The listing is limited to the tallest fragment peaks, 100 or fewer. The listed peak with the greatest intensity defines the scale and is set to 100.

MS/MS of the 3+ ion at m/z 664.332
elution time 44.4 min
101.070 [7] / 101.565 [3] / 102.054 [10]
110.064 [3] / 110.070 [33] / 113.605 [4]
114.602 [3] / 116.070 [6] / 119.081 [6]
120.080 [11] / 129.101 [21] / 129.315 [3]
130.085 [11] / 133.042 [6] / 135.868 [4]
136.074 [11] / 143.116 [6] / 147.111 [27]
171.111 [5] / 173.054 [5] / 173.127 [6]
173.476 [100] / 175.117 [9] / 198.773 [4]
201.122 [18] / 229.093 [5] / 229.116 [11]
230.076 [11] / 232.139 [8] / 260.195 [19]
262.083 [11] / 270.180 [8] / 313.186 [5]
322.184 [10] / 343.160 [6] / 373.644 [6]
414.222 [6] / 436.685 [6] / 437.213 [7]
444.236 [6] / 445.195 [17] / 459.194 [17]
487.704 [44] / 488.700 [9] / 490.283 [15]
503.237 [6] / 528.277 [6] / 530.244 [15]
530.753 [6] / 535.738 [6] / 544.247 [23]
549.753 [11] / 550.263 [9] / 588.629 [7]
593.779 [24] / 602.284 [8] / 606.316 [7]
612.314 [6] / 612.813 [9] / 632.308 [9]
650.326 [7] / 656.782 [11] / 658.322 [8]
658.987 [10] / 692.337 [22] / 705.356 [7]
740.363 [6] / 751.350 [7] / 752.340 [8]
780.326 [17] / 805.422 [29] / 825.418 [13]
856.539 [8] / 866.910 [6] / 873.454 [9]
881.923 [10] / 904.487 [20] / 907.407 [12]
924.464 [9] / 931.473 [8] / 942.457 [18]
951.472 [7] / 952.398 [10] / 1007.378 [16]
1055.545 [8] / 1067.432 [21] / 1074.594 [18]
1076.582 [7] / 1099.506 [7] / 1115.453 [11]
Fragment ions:
147.111  y1 +K
260.195  y2 +L
490.283  y4 +TE
692.337  y6 +SD
805.422  y7 +I
904.487  y8 +V
1074.594  y10 +GL
881.923  y16++
229.116  b2 +VE
343.160  b3 +N
780.326  b7
459.194  b8++ +H
487.704  b9++ +G
544.247  b10++ +L
593.779  b11++ +V
650.326  b12++ +I
751.350  b14++ +SD
129.101  y1-H2O
130.085  y1-NH3
444.236  y8-NH3++
535.738  b10-NH3++
201.122  a2
658.322  parent-H2O+++
270.180  int GLV
102.054  imm E
110.070  imm H
Match: VENHDNAHGLVISDTELK (very strong, 99%)
Theoretical neutral mass: 1989.9756 Da; Cleavages seen: 11 of 17; Source protein: Adenylyl cyclase-associated protein (H4Q32_006205, A0ABQ8LQF4); Order not fixed by the main ion series: V1-E2, H4-A7, S13-D14, T15-E16

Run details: Biological source: Labeo rohita. The sample: material: intestine tissue; treatment: vehicle (PBS injection); time: 48 hours post infection. The enzyme used for digestion was trypsin. For these measurements the instrument was Orbitrap Fusion and fragmentation was done by HCD.